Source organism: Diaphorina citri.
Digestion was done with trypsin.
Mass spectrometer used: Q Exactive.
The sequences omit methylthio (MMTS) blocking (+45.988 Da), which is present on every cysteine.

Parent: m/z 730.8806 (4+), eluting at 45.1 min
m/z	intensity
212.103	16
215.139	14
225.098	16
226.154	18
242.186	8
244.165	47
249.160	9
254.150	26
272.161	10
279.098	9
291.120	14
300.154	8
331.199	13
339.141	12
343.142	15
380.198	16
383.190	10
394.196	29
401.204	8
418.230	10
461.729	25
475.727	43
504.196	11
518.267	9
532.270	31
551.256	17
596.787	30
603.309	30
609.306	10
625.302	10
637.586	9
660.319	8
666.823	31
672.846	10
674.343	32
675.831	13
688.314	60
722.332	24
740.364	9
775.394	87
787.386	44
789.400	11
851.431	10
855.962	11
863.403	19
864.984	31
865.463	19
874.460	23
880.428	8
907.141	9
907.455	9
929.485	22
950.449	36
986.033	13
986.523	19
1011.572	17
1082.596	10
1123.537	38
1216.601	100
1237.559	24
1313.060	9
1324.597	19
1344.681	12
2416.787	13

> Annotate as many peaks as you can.
244.165 (y2); 331.199 (y3); 418.230 (y4); 603.309 (y6); 674.343 (y7); 775.394 (y8); 874.460 (y9); 1216.601 (y12); 1344.681 (y13); 672.846 (y13^2); 929.485 (y18^2); 986.033 (y19^2); 551.256 (b5); 688.314 (b6); 787.386 (b7); 394.196 (b7^2); 950.449 (b8); 475.727 (b8^2); 532.270 (b9^2); 596.787 (b10^2); 625.302 (b11^2); 675.831 (b12^2); 226.154 (y2-H2O); 401.204 (y4-NH3); 855.962 (y17-H2O^2); 666.823 (b12-H2O^2); 660.319 (a6); 212.103 (int. PN); 215.139 (int. TL); 242.186 (int. LK); 254.150 (int. GTL-H2O); 272.161 (int. GTL); 300.154 (int. LEG); 343.142 (int. PNM); 504.196 (int. NDHH)

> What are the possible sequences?
ALNDHHVYLEGTLLKPNMVTAGQSSPK (99%)

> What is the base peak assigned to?
m/z 1216.601 is due to y12, that is, the last 12 residues (PNMVTAGQSSPK), charge 1+.

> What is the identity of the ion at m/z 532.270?
Assignment for m/z 532.270: b9^2, i.e. the first 9 residues (ALNDHHVYL), charge 2+.

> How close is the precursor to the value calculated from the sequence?
Against the calculated m/z of 730.8801, the error is +0.7 ppm.

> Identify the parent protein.
Fructose-bisphosphate aldolase (LOC103518844, A0A1S3DJC1), residues 187 to 213.